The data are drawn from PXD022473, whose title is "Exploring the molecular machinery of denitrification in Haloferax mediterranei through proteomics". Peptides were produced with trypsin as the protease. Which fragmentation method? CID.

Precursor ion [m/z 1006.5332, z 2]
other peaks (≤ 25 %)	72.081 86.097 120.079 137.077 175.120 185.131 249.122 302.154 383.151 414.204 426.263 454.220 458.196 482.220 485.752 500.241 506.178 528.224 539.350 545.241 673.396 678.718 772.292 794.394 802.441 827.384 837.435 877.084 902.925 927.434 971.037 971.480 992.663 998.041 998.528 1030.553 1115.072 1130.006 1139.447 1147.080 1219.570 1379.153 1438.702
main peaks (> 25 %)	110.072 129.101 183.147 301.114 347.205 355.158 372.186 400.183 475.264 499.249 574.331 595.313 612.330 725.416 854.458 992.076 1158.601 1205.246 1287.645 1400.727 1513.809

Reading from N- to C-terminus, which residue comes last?
Arginine (R)

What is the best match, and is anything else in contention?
{"GENVVLIEQDLEVVQTAR": "99%"}

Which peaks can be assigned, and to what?
y1 175.120
y3 347.205
y4 475.264
y5 574.331
y6 673.396
y7 802.441
y9 1030.553
y10 1158.601
y11 1287.645
y12 1400.727
y13 1513.809
b3 301.114
b4 400.183
b5 499.249
b6 612.330
b7 725.416
b8 854.458
b4-NH3 383.151
b5-NH3 482.220
b6-NH3 595.313
b8-NH3 837.435
a4 372.186
precursor-NH3++ 998.041
imm(V) 72.081
imm(L/I) 86.097

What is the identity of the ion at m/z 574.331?
mz=574.331; ion=y5; description=the last 5 residues (VQTAR), charge 1+